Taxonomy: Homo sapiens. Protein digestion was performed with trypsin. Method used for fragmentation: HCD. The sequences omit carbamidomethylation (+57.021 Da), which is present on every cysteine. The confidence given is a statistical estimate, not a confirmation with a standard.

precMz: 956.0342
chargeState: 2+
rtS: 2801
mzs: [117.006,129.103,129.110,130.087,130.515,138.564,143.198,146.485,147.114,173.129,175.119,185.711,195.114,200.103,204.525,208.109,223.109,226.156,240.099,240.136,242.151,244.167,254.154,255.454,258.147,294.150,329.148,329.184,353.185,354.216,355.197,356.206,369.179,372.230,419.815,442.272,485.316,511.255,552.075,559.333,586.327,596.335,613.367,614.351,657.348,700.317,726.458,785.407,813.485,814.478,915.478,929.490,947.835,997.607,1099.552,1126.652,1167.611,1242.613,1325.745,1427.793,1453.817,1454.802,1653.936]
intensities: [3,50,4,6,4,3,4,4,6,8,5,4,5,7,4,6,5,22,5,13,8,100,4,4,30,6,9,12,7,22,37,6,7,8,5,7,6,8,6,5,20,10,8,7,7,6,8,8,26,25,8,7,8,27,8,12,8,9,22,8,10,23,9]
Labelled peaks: [(129.103, "y1-H2O+"), (130.087, "y1-NH3+"), (147.114, "y1+"), (200.103, "internal-AQ"), (226.156, "y2-H2O+"), (240.136, "b2-H2O+"), (242.151, "internal-IQ"), (244.167, "y2+"), (258.147, "b2+"), (329.148, "internal-AQE"), (329.184, "internal-SIQ"), (354.216, "y3-H2O+"), (355.197, "y3-NH3+"), (372.230, "y3+"), (485.316, "y4+"), (586.327, "b6+"), (596.335, "y5-NH3+"), (613.367, "y5+"), (657.348, "b7+"), (726.458, "y6+"), (785.407, "b8+"), (813.485, "y7+"), (997.607, "y9+"), (1126.652, "y10+"), (1167.611, "b12-H2O+"), (1325.745, "y12+"), (1453.817, "y14+"), (1653.936, "y16+")]
Possible peptides:
1. KESLGAAQEALSIQLQPK (very high)
Modifications: none
Elemental formula: C83H143N23O28
Precursor mass error: +3.4 ppm
Source protein: Zinc finger protein 232 (ZNF232, Q9UNY5)
Residues: 183-200
Order taken from the database: K1-E2, S3-L4, G5-A6, A10-L11